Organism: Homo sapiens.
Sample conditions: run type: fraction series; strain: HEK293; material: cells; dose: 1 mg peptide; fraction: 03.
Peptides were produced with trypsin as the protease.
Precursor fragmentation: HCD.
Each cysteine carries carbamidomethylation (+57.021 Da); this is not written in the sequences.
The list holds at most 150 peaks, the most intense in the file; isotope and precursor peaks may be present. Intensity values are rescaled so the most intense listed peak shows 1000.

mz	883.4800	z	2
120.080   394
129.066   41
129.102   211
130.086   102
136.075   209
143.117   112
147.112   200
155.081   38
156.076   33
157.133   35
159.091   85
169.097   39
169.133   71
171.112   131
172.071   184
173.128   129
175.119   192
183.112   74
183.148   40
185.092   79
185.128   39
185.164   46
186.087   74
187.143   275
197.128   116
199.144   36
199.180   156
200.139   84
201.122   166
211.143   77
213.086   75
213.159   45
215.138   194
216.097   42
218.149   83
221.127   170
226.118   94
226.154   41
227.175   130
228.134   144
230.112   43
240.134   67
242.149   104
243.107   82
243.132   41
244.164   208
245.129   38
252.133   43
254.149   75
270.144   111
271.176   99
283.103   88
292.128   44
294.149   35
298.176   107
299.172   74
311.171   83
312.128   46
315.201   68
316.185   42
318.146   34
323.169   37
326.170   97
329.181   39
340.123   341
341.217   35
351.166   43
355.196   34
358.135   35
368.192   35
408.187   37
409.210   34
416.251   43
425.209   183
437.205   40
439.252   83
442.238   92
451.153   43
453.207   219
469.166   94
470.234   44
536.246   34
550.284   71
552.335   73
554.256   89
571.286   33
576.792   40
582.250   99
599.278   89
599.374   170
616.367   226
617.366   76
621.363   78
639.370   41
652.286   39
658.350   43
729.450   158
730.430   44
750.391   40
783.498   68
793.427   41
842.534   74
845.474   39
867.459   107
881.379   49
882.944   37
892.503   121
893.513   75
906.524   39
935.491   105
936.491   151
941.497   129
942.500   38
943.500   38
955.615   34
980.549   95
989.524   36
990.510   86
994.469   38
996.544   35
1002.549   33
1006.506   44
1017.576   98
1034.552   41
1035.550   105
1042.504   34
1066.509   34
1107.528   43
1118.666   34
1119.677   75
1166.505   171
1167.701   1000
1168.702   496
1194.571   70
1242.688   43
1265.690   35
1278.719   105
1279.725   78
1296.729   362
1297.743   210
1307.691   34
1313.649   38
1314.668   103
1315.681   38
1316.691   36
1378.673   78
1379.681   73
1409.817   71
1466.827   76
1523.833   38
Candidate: GNAGGIQ(deam)PDLLISLTAPK (prob. 0.98)
Mods: deamidation on Q7
Calculated monoisotopic mass: 1764.9622 Da
Precursor error: -9.5 ppm
Matched intensity: 42%
Protein match: NAD(P)H-hydrate epimerase (NAXE, Q8NCW5)
Position in protein: 228-245
Organism: Homo sapiens
Fragment assignments: 1167.701 [y11], 1168.702 [y11 isotope], 1296.729 [y12], 340.123 [b5-NH3], 616.367 [y6], 453.207 [b6-NH3], 129.102 [y1-H2O], 1297.743 [y12 isotope], 244.164 [y2], 147.112 [y1], 172.071 [b2], 729.450 [y7], 228.134 [internal GGI], 270.144 [internal TAP], 298.176 [y3-NH3], 1278.719 [y12-H2O], 130.086 [y1-NH3], 582.250 [b7-NH3], 326.170 [internal PDL], 442.238 [a6], 599.278 [b7], 283.103 [b4-NH3], 439.252 [internal PDLL], 243.107 [b3], 1279.725 [y12-H2O isotope], 1466.827 [y14], 617.366 [y6 isotope], 186.087 [internal AGG], 299.172 [internal AGGI], 842.534 [y8], 552.335 [internal PDLLI], 1409.817 [y13], 315.201 [y3], 470.234 [b6], 416.251 [y4], 252.133 [internal TAP-H2O], 226.154 [y2-H2O], 639.370 [internal PDLLIS], 955.615 [y9], 571.286 [a7]